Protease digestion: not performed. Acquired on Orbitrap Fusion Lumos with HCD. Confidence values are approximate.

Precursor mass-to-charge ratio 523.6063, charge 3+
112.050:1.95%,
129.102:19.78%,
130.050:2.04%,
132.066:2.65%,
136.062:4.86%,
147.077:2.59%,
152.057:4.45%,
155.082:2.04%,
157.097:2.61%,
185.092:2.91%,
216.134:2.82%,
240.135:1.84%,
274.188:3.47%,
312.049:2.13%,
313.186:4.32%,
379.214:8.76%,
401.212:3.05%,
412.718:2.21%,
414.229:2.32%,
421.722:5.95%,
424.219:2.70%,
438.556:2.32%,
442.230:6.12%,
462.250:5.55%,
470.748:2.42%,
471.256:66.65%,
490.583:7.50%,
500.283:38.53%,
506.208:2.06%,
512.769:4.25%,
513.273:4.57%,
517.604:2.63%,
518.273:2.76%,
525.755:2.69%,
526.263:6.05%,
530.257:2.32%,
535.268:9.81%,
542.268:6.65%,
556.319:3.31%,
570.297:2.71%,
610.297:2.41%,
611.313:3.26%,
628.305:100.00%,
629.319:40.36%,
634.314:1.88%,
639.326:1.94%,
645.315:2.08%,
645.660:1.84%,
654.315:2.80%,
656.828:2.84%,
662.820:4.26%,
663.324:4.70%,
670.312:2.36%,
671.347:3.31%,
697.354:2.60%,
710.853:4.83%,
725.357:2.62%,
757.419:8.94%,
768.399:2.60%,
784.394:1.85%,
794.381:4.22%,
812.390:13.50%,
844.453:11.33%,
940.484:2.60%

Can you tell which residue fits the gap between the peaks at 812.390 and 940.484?
Subtraction gives 128.094, which matches the residue mass of lysine (K) (128.095).

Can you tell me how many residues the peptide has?
It has 14 residues.

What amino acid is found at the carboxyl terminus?
Valine [V].

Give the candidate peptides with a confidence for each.
1. LERGGDPSKEPERV	99%

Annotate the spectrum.
274.188	y2
500.283	y4
757.419	y6
379.214	y6^2
844.453	y7
471.256	y8^2
513.273	b5
628.305	b6
725.357	b7
812.390	b8
940.484	b9
470.748	b9^2
535.268	b10^2
611.313	y5-H2O
462.250	y8-H2O^2
610.297	b6-H2O
794.381	b8-H2O
526.263	b10-H2O^2
784.394	a8
517.604	precursor-H2O^3
157.097	int. PS-CO
185.092	int. PS
216.134	int. SK
313.186	int. PSK
442.230	int. PSKE

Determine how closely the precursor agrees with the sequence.
Expected m/z 523.6058; deviation +1.0 ppm.

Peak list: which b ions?
b5, b6, b7, b8, b9 and b10.

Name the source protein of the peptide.
NADH dehydrogenase [ubiquinone] 1 beta subcomplex subunit 8, mitochondrial (NDUFB8, O95169), residues 168 to 181.

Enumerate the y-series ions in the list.
y2, y4, y6, y7 and y8.